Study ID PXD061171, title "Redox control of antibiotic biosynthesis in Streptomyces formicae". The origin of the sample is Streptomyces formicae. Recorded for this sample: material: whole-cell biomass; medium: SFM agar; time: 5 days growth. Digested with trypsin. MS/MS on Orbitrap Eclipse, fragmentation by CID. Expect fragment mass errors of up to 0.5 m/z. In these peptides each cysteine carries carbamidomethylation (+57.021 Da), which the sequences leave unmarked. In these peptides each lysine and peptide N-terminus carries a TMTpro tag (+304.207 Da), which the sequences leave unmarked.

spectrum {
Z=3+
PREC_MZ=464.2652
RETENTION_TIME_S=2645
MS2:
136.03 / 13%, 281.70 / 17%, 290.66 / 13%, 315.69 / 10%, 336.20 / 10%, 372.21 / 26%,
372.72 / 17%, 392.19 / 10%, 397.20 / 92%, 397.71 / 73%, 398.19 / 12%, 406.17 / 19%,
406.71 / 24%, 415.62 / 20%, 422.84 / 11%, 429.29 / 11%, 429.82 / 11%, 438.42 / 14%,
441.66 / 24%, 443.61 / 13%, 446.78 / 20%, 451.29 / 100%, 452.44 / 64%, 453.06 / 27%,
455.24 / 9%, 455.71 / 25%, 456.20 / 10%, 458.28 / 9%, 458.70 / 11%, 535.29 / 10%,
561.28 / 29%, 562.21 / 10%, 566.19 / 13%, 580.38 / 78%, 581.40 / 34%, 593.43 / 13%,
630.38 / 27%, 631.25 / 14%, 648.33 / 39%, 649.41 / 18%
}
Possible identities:
1. AGQSYEK (95%)
Monoisotopic mass: 1389.7749 Da
Precursor error: -0.8 ppm
Taxon: Streptomyces formicae
Neutral mass: 1389.774 Da
Residues whose order the peaks leave open: A1-Q3
Fragment ions: [(136.03, "imm Y"), (397.20, "b5-H2O^2"), (406.17, "b5^2"), (415.62, "y4^2"), (451.29, "y1"), (561.28, "b3"), (562.21, "b3 13C"), (580.38, "y2"), (581.40, "y2 13C"), (648.33, "b4"), (649.41, "b4 13C")]